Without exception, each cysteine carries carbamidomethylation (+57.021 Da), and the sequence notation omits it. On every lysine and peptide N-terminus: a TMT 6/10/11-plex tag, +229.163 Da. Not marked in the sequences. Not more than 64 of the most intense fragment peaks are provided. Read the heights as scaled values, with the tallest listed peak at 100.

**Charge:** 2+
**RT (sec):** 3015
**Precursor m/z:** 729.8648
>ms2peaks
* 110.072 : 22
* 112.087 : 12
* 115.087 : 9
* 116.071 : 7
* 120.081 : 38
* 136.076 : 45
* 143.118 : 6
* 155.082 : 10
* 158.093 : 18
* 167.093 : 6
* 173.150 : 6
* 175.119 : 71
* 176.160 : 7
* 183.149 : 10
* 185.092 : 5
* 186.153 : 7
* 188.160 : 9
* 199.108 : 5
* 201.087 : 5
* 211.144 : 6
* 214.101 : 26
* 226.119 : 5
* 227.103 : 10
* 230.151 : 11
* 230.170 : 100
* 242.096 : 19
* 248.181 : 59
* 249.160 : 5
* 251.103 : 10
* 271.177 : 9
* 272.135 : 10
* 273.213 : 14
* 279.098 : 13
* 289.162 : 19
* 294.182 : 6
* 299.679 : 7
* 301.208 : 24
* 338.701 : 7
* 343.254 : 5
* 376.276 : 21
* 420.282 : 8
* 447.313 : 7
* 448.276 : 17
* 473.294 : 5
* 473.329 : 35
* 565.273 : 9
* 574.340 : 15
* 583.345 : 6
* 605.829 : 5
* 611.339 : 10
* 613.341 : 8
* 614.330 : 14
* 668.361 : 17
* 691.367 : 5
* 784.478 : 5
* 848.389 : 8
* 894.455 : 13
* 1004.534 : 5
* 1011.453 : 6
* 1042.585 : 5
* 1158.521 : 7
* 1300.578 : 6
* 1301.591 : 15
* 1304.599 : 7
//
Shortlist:
1. AFYGPEFENR	almost certain
PTMs: only the fixed ones
Elemental formula: C65[13C]4H96N15[15N]O19
Monoisotopic mass: 1457.7142 Da
Precursor error: +0.6 ppm
Bonds covered: 7 of 9
Assigned peaks:
whole tag 230.17
y1 175.12
immonium Y 136.08
immonium F 120.08
b1 301.21
y2 289.16
y1-NH3 158.09
b2 448.28
b4 668.36
a1 273.21
b6 894.46
immonium R-NH3 112.09
y2-NH3 272.14
b3 611.34
y4 565.27
y7 848.39
a2 420.28
y9 1158.52
y8 1011.45
a3 583.35

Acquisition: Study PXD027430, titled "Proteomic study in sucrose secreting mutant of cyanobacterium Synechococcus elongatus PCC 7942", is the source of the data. Sampled organism(s): Synechococcus elongatus PCC 7942 = FACHB-805. Digestion protease: trypsin. Instrument = Q Exactive HF.